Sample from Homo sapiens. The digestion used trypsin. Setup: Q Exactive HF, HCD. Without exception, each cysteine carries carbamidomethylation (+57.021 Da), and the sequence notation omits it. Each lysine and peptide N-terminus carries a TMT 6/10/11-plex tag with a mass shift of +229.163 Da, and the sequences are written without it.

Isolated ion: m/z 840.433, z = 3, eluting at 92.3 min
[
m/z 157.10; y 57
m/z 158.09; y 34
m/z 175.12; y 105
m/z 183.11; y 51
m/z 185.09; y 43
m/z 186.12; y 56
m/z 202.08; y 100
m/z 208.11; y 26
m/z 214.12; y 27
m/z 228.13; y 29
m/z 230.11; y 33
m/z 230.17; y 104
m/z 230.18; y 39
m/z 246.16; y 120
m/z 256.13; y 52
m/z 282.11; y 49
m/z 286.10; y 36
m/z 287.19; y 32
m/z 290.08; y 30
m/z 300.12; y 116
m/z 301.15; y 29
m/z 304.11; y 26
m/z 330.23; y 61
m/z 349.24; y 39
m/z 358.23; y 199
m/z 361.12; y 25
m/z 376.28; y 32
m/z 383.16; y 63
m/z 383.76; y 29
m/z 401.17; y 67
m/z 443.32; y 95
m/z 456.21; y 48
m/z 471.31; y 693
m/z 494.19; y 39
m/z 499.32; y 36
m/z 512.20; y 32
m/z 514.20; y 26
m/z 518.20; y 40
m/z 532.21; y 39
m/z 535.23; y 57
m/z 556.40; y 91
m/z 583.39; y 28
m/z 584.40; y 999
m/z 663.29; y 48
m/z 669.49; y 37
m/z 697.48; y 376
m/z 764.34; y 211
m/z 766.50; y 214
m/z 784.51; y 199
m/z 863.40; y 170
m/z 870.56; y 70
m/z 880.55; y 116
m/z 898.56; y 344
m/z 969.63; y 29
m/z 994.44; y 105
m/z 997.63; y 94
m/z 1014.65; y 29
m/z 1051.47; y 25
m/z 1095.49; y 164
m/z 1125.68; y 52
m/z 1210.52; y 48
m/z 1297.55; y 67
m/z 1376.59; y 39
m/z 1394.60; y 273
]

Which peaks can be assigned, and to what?
y1 +R at 175.12, y2 +A at 246.16, y4 +CE at 535.23, y5 +Q at 663.29, y6 +T at 764.34, y7 +V at 863.40, y8 +M at 994.44, y9 +T at 1095.49, y10 +D at 1210.52, y11 +S at 1297.55, y12 +P at 1394.60, b1 +G at 287.19, b2 +A at 358.23, b3 +L at 471.31, b4 +I at 584.40, b5 +L at 697.48, b6 +S at 784.51, b7 +N at 898.56, b8 +V at 997.63, b9 +Q at 1125.68, y1-NH3 at 158.09, y4-NH3 at 518.20, y12-H2O at 1376.59, b6-H2O at 766.50, b7-H2O at 880.55, a2 at 330.23, a3 at 443.32, a4 at 556.40, a5 at 669.49, a7 at 870.56, a8 at 969.63, int. PS-CO at 157.10, int. PS at 185.09, int. NV-CO at 186.12, int. SN at 202.08, int. NV at 214.12, int. VQ at 228.13, int. TQ at 230.11, int. PSD-H2O at 282.11, int. SDT-H2O at 286.10, int. CE at 290.08, int. PSD at 300.12, int. SNV at 301.15, int. SDT at 304.11, int. CEA at 361.12, int. PSDT at 401.17, int. PSDTM at 532.21, whole tag at 230.17

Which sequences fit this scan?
{"GALILSNVQPSDTMVTQCEAR": 0.99}

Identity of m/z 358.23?
m/z 358.23 = b2; the first 2 residues (GA), charge 1+.

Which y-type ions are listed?
y1, y2, y4, y5, y6, y7, y8, y9, y10, y11 and y12.

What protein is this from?
Neural cell adhesion molecule L1 (L1CAM, P32004), residues 387 to 407.

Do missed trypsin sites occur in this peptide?
Missed sites: 0.